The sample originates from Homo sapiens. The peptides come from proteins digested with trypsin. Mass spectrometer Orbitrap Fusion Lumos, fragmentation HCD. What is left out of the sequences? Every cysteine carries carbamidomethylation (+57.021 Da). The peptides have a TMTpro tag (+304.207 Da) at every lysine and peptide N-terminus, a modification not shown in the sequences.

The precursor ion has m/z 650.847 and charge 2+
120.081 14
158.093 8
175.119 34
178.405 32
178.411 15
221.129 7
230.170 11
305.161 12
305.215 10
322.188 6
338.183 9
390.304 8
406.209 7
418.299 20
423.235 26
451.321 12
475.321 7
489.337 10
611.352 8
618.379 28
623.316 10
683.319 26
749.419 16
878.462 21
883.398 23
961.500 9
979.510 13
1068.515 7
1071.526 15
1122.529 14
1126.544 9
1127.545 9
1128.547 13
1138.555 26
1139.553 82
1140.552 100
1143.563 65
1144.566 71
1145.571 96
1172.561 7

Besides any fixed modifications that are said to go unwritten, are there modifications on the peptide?
None.

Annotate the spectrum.
175.119  y1 +R
322.188  y2 +F
423.235  y3 +T
683.319  y5 +ME
883.398  y7 +AE
418.299  b1 +L
489.337  b2 +A
618.379  b3 +E
749.419  b4 +M
878.462  b5 +E
979.510  b6 +T
158.093  y1-NH3
305.161  y2-NH3
406.209  y3-NH3
961.500  b6-H2O
390.304  a1
120.081  imm. F
305.215  tag ion

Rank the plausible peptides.
1. LAEMETFR	99%